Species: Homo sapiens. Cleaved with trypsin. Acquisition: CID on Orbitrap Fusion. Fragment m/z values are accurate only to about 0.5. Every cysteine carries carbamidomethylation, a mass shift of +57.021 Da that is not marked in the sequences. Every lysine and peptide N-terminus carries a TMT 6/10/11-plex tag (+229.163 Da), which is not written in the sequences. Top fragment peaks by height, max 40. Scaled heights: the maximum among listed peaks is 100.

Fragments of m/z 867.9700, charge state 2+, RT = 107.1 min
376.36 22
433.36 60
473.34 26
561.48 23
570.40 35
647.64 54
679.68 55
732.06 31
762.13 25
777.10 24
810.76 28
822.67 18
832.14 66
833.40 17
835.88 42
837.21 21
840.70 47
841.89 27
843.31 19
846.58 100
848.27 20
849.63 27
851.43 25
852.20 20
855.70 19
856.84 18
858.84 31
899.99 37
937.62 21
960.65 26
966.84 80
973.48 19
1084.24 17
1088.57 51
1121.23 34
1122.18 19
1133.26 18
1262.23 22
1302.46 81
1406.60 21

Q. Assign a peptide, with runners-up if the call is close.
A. VCIEEIDVDGK (confidence 98%)

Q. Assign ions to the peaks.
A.
y1: 376.36
y2: 433.36
y4: 647.64
precursor-H2O++: 858.84
b6: 973.48
b7: 1088.57
b9: 1302.46
y10: 1406.60

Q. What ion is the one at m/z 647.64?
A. m/z 647.64, ion y4, the last 4 residues (VDGK), charge 1+.

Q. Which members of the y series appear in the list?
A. y1, y2, y4 and y10.